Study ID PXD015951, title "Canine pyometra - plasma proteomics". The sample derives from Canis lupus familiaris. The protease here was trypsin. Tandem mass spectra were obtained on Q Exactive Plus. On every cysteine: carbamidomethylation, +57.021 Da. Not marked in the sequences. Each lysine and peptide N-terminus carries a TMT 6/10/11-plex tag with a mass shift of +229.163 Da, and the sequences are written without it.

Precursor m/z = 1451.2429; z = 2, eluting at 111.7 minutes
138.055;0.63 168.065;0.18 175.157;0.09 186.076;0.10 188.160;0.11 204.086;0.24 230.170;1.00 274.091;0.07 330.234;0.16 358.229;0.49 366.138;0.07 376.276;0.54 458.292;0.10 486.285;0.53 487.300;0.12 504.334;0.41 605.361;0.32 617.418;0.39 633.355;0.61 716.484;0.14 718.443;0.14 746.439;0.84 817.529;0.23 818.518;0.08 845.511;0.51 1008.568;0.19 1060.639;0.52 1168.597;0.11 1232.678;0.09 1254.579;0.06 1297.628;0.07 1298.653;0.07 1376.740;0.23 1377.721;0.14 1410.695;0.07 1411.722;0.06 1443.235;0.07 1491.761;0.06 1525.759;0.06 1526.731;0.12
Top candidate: QQFLVYCEIDGSGN[Deamidated]GWTVLQK
Reliability: 98%
Competing matches: none
Formula: C125[13C]8H203N29[15N]2O39S; Monoisotopic mass: 2900.4784 Da; Precursor mass error: -2.5 ppm; Explained intensity: 79%; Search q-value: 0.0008; Measured neutral mass: 2900.471 Da
Peaks accounted for:
138.055;0.63(?) 168.065;0.18(?) 175.157;0.09(?) 186.076;0.10(?) 188.160;0.11(?) 204.086;0.24(?) 230.170;1.00(cleaved tag) 274.091;0.07(?) 330.234;0.16(a1+) 358.229;0.49(b1+) 366.138;0.07(?) 376.276;0.54(y1+) 458.292;0.10(a2+) 486.285;0.53(b2+) 487.300;0.12(y2-NH3+) 504.334;0.41(y2+) 605.361;0.32(a3+) 617.418;0.39(y3+) 633.355;0.61(b3+) 716.484;0.14(y4+) 718.443;0.14(a4+) 746.439;0.84(b4+) 817.529;0.23(y5+) 818.518;0.08(?) 845.511;0.51(b5+) 1008.568;0.19(b6+) 1060.639;0.52(y7+) 1168.597;0.11(b7+) 1232.678;0.09(y9+) 1254.579;0.06(?) 1297.628;0.07(b8+) 1298.653;0.07(?) 1376.740;0.23(y11+) 1377.721;0.14(?) 1410.695;0.07(?) 1411.722;0.06(?) 1443.235;0.07(?) 1491.761;0.06(y12+) 1525.759;0.06(b10+) 1526.731;0.12(?)